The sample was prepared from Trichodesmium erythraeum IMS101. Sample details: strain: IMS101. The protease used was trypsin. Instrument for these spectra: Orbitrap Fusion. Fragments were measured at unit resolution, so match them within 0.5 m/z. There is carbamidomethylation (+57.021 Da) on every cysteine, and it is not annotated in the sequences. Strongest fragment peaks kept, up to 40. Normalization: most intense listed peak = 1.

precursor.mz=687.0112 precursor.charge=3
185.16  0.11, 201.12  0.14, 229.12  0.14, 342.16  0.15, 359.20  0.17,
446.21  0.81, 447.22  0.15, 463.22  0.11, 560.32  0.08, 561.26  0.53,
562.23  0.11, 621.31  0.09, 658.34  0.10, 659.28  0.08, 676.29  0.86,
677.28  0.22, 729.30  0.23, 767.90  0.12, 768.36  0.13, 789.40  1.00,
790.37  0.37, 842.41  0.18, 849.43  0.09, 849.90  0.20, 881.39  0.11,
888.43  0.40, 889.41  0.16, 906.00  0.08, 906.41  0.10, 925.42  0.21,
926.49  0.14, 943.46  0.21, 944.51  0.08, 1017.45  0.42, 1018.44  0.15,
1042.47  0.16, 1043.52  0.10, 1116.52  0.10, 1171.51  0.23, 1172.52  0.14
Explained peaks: 342.16: y3-NH3+; 359.20: y3+; 446.21: y4+; 447.22: y4+ M+1; 463.22: b9-H2O++; 561.26: y5+; 562.23: y5+ M+1; 658.34: y6-H2O+; 676.29: y6+; 677.28: y6+ M+1; 729.30: b7+; 789.40: y7+; 790.37: y7+ M+1; 842.41: b8+; 888.43: y8+; 889.41: y8+ M+1; 925.42: b9-H2O+; 926.49: b9-H2O+ M+1; 943.46: b9+; 944.51: b9+ M+1; 1017.45: y9+; 1018.44: y9+ M+1; 1042.47: b10+; 1043.52: b10+ M+1; 1116.52: y10+; 1171.51: b11+; 1172.52: b11+ M+1
Interpretation: VKGEGEEITVEVLDDSPSR
Confidence: near certain
PTMs: none
Molecular formula: C86H143N23O35
Mass error: +0.0 ppm
Explained intensity: 84%
Cleavages seen: 10 of 18
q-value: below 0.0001
From protein: Exoribonuclease II (Tery_3730, Q10Y88)
Residues the ladder does not order: V1-E7, P17-R19